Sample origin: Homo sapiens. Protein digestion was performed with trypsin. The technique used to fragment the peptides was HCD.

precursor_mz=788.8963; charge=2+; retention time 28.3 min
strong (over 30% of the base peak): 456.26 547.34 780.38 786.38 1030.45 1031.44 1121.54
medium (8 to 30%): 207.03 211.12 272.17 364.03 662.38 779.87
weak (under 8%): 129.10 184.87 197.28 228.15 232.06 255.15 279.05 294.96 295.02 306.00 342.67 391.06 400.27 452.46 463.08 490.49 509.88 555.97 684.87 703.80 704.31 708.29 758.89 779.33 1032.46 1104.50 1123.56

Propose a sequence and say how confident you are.
ARLDQSDEDFKPR [0.99]

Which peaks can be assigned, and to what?
- b2-NH3, 211.12
- b2, 228.15
- y2-NH3, 255.15
- y2, 272.17
- y3, 400.27
- b4, 456.26
- y4, 547.34
- parent-NH3++, 780.38
- b7, 786.38
- b9, 1030.45
- y9-NH3, 1104.50
- y9, 1121.54

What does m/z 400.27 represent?
The peak at m/z 400.27 is the ion y3, which here means the last 3 residues (KPR), charge 1+.

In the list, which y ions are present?
y2, y3, y4 and y9.

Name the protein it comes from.
Chondroitin sulfate glucuronyltransferase (CHPF2, Q9P2E5), residues 59 to 71.